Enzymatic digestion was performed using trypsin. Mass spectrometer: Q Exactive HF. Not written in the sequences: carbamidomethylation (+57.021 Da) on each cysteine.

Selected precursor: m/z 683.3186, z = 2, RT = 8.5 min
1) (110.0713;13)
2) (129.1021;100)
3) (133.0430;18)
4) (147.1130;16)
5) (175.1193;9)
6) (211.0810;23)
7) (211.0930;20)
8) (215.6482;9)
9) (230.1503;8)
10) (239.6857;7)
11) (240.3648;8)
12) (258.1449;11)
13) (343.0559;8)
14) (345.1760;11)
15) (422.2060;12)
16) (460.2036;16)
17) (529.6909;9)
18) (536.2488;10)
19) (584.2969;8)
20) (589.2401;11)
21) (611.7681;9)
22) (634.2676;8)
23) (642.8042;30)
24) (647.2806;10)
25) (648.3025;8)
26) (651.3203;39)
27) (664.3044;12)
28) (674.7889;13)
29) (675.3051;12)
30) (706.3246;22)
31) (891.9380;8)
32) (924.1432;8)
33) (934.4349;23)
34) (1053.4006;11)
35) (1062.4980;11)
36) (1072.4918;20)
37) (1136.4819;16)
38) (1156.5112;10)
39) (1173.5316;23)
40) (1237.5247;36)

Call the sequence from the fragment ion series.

Precursor neutral mass is 1364.623 Da (m/z 683.3186, charge state 2+).

The y ladder begins at 19.018 (water plus a proton) and is read from the C-terminus:
y1 147.1130: +128.0952 = K
y3 422.2060: +275.0930 = a gap (could be M(+15.99) + Q, in either order)
y4 536.2488: +114.0428 = N
y5 664.3044: +128.0556 = Q
y ion 1136.4819: +472.1775 = residues left unassigned
y ion 1237.5247: +101.0428 = T
Step from the last y ion to MH+: 128.11 = K

b-ion ladder, read starting at the N-terminus, from a single proton (1.007):
b2 230.1503: +229.1430 = a gap (could be K + T, in either order)
b3 345.1760: +115.0257 = D
b4 460.2036: +115.0276 = D
b5 589.2401: +129.0365 = E

From b 589.2401, y 664.3044 and the neutral mass: 113.09 = L/I

Partial sequence: KTDDELQN<gap 275.0930>K. I and L are not distinguished.

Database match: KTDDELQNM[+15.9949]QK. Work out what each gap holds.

M[+15.9949]Q accounts for the 275.0930 gap (calc. 275.094).
The whole peptide comes to 1364.624 Da, against 1364.623 measured.

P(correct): 99%
Peak labels: 147.1130 is y1; 422.2060 is y3; 536.2488 is y4; 664.3044 is y5; 1136.4819 is y9; 1237.5247 is y10; 230.1503 is b2; 345.1760 is b3; 460.2036 is b4; 589.2401 is b5; 129.1021 is y1-H2O; 258.1449 is y2-NH3; 647.2806 is y5-NH3; 1072.4918 is y9-CH4SO; 1173.5316 is y10-CH4SO; 651.3203 is precursor-CH4SO++